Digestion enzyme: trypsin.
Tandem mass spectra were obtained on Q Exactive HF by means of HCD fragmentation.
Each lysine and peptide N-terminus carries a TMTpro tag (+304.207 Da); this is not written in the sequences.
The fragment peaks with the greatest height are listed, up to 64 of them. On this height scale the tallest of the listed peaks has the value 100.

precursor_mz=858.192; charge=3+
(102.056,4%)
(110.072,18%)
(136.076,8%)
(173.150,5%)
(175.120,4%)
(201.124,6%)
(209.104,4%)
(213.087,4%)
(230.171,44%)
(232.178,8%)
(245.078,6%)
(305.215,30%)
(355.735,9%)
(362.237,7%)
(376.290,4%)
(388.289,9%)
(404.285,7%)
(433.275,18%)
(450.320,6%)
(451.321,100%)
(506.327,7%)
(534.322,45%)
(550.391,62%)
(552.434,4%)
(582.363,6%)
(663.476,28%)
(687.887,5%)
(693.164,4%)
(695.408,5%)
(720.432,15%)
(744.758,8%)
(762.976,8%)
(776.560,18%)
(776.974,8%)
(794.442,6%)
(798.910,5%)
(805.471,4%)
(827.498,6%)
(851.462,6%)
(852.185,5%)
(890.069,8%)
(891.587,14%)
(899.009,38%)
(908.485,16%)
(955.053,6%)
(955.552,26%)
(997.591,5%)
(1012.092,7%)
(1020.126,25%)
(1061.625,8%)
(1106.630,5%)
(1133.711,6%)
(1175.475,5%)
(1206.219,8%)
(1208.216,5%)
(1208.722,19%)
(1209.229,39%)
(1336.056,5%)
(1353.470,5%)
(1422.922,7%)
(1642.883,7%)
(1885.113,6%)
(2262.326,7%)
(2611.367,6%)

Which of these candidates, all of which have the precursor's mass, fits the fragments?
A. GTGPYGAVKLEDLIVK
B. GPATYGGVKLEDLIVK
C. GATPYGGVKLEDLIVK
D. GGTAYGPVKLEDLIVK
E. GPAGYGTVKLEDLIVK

Candidate C: GATPYGGVKLEDLIVK. How many b and y ions does each candidate match? 14 for A, 17 for B, 20 for C, 14 for D and 14 for E.

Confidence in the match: 0.99
Identified fragments: immonium E at 102.056, immonium Y at 136.076, internal-ED at 245.078, cleaved tag at 305.215, b1 at 362.237, b2 at 433.275, y1 at 451.321, a3 at 506.327, b3 at 534.322, y2 at 550.391, y3 at 663.476, b9 2+ at 720.432, y4 at 776.560, b10 2+ at 776.974, b5 at 794.442, b6 at 851.462, precursor-H2O 3+ at 852.185, y11 2+ at 890.069, y5 at 891.587, b12 2+ at 899.009, b7 at 908.485, b13 2+ at 955.552, b14 2+ at 1012.092, y13 2+ at 1020.126, b15 2+ at 1061.625, y7 at 1133.711